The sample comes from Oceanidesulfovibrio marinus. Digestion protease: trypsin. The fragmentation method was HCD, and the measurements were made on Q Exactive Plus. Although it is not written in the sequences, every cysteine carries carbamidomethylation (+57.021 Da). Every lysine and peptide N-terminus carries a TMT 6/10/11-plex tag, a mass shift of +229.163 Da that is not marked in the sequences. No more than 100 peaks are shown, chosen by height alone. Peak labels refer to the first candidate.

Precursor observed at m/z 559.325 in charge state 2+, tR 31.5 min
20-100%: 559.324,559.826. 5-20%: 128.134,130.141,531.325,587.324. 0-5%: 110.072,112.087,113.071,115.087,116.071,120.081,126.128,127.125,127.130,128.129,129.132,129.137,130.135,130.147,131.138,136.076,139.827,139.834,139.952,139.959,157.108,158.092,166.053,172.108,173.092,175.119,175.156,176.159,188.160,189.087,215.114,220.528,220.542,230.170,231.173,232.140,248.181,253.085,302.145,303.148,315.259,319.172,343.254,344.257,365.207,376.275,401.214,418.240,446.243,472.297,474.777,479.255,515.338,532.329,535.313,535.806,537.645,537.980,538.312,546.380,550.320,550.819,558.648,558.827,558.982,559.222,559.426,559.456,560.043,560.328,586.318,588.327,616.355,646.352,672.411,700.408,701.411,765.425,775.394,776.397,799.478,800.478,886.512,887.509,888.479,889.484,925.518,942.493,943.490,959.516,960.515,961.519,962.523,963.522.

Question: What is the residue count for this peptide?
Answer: Residues: 8.

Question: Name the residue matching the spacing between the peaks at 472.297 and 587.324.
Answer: Gap of 115.027 observed, consistent with residue mass 115.027 for aspartate (D).

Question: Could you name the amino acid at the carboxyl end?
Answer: It is arginine (R).

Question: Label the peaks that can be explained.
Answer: 175.119 = y1; 232.140 = y2; 319.172 = y3; 418.240 = y4; 531.325 = y5; 646.352 = y6; 775.394 = y7; 343.254 = b1; 472.297 = b2; 587.324 = b3; 700.408 = b4; 799.478 = b5; 886.512 = b6; 157.108 = y1-H2O; 158.092 = y1-NH3; 215.114 = y2-NH3; 302.145 = y3-NH3; 401.214 = y4-NH3; 925.518 = b7-H2O; 315.259 = a1; 672.411 = a4; 550.320 = precursor-H2O 2+; 559.324 = precursor 2+; 112.087 = imm R-NH3; 230.170 = tag ion; 126.128 = tag reporter; 127.125 = tag reporter; 127.130 = tag reporter; 128.129 = tag reporter; 128.134 = tag reporter; 129.132 = tag reporter; 129.137 = tag reporter; 130.135 = tag reporter; 130.141 = tag reporter; 130.147 = tag reporter; 131.138 = tag reporter; 231.173 = tag ion iso1; 303.148 = y3-NH3 iso1; 344.257 = b1 iso1; 532.329 = y5 iso1; 550.819 = precursor-H2O 2+ iso1; 559.826 = precursor 2+ iso1; 560.328 = precursor 2+ iso2; 588.327 = b3 iso1; 701.411 = b4 iso1; 776.397 = y7 iso1; 800.478 = b5 iso1; 887.509 = b6 iso1

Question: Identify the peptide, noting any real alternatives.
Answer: IEDIVSGR
Posterior probability: 0.99
Alternatives: nothing close

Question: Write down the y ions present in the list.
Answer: y1, y2, y3, y4, y5, y6 and y7.

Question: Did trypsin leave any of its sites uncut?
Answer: No missed sites.

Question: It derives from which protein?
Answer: succinate dehydrogenase (E8L03_11955, A0ABX6NIT3), residues 452 to 459; it is shared, with other genes numbering 1.